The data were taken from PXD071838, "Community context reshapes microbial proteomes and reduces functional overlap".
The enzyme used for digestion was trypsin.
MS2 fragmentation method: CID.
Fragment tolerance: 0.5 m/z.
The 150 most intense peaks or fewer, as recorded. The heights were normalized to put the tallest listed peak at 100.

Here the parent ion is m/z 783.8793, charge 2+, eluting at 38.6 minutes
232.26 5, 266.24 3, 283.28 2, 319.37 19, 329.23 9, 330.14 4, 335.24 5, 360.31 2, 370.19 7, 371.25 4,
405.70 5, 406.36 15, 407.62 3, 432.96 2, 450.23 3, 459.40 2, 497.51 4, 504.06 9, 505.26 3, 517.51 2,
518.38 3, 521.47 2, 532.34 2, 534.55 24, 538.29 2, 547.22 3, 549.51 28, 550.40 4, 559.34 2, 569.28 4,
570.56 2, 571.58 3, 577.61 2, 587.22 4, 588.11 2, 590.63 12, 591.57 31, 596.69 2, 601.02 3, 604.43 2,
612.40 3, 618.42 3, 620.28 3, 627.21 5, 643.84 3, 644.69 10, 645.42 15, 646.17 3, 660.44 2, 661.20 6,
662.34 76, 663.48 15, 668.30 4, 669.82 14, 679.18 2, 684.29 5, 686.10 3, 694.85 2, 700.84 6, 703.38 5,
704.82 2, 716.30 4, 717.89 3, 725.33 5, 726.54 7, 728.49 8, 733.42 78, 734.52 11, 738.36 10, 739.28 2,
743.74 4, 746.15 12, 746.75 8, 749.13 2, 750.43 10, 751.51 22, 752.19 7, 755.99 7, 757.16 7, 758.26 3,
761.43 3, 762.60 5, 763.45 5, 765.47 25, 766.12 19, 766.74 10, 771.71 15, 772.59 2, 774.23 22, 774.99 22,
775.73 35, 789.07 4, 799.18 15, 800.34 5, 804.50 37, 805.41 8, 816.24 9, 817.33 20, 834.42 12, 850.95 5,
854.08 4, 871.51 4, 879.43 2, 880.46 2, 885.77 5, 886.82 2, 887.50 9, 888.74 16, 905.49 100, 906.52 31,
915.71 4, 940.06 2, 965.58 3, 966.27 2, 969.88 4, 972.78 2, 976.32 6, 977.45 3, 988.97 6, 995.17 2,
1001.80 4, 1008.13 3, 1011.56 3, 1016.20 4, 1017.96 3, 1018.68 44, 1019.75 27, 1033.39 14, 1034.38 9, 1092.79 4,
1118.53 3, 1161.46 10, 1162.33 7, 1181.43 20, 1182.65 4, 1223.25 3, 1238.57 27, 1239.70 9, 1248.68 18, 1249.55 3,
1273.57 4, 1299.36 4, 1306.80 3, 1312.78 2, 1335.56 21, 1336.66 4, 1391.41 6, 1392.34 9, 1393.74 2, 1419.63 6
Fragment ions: y2 +GR at 232.26 | y3 +S at 319.37 | y4 +S at 406.36 | y5 +Q at 534.55 | y7 +AQ at 733.42 | y8 +A at 804.50 | y9 +T at 905.49 | y10 +I at 1018.68 | y11 +Y at 1181.43 | y11^2 at 591.57 | y12 +G at 1238.57 | b3 +NDV at 329.23 | b5 +GY at 549.51 | b8 +ITA at 834.42 | b10 +AQ at 1033.39 | b11 +Q at 1161.46 | b12 +S at 1248.68 | b13 +S at 1335.56 | b5-NH3 at 532.34 | b8-NH3 at 817.33 | b6-NH3 or y6-NH3 at 645.42 | y6 or b6 at 662.34 | b9-H2O or y9-H2O at 887.50 | prec-H2O^2 at 774.99 | b5 isotope at 550.40 | y7 isotope at 734.52 | y8 isotope at 805.41 | y9 isotope at 906.52 | y10 isotope at 1019.75 | b10 isotope at 1034.38 | b11 isotope at 1162.33 | y12 isotope at 1239.70 | b12 isotope at 1249.55 | b13 isotope at 1336.66
Likeliest peptide: NDVGYITAAQQSSGR
Estimated probability: 0.99
Lower-ranked matches: none found
Mods: none; Intensity explained: 55%; Backbone bonds with an ion: 10 of 14; Protein: Putative cell wall binding repeat-containing protein (SAMN02745229_04032, A0A1M6G673); Species: Butyrivibrio fibrisolvens; Measured neutral mass: 1565.744 Da